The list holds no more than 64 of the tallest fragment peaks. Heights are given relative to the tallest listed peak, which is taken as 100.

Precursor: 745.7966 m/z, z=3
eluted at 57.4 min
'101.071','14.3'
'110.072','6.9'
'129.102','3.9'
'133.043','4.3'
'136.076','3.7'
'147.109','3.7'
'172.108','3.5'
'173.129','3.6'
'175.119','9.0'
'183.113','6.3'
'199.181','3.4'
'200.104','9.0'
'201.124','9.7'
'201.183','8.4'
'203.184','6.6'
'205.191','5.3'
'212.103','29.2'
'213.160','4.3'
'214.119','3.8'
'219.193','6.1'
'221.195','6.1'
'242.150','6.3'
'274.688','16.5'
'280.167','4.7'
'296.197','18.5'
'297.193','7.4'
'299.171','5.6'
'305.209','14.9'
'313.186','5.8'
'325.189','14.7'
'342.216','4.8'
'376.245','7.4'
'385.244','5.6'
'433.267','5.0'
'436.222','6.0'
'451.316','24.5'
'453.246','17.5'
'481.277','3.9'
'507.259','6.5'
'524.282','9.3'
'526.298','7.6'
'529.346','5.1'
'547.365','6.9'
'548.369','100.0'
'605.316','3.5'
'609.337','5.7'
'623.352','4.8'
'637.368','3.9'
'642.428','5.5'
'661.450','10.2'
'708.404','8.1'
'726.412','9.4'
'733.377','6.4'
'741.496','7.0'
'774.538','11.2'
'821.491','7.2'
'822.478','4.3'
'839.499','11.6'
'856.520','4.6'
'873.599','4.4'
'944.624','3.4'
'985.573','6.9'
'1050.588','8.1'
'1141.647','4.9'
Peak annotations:
451.32	y1
548.37	y2
274.69	y2 2+
661.45	y3
774.54	y4
873.60	y5
201.12	b2
385.24	b4
726.41	b8
839.50	b9
1050.59	b11
183.11	b2-H2O
296.20	b3-H2O
609.34	b7-H2O
708.40	b8-H2O
821.49	b9-H2O
822.48	b9-NH3
173.13	a2
172.11	AQ-CO internal
200.10	AQ internal
212.10	PN internal
213.16	VL internal
214.12	GGV internal
242.15	IQ internal
299.17	QAV internal
313.19	IAQ internal
325.19	LPN internal
453.25	PNIQ internal
524.28	PNIQA internal
623.35	PNIQAV internal
101.07	imm(Q)
Proposed sequence: VTIAQGGVLPNIQAVLLPK(+304.21) (0.99)
Molecular formula: C96[13C]7H179N26[15N]O27 | Neutral mass: 2234.368 Da | Residues whose order the peaks leave open: V1-T2, I3-A4, Q5-V8, P10-N11, I12-A14

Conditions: The sample originates from Capra hircus. Sample conditions: strain: Anhui white goat; material: ovary; itraq mix: prepubertal and pubertal ovaries. The protease here was trypsin. For these measurements the instrument was Q Exactive HF.